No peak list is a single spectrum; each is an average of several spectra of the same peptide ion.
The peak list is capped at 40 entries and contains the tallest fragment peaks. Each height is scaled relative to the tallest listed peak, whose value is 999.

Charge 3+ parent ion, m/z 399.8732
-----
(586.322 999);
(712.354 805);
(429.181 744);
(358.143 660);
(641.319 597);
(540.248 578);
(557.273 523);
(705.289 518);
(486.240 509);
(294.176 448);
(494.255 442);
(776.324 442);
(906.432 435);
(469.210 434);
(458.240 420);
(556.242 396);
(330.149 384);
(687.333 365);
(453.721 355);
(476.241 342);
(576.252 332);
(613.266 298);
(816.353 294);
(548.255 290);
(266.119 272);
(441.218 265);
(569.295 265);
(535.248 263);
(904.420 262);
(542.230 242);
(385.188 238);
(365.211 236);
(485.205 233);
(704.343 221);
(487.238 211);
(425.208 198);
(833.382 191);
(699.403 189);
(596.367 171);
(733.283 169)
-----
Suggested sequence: KYGHAFEAFK, 0.99
Formula: C58H80N14O14 | Share of listed intensity explained: 63%
Assigned peaks: internal GHA = 266.119; y2 = 294.176; internal YGH = 358.143; y3 = 365.211; y7^2 = 425.208; internal YGHA = 429.181; y8^2 = 453.721; a4 = 458.240; b4-17 = 469.210; y4-18 = 476.241; internal HAFE = 485.205; b4 = 486.240; b4+i = 487.238; y4 = 494.255; y9^2 = 535.248; b5-17 = 540.248; b5 = 557.273; y5 = 641.319; b6 = 704.343; y6 = 712.354; b7-17 = 816.353; b7 = 833.382; b8 = 904.420; y8 = 906.432

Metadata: organism=Zea mays. The experiment used CID for fragmentation.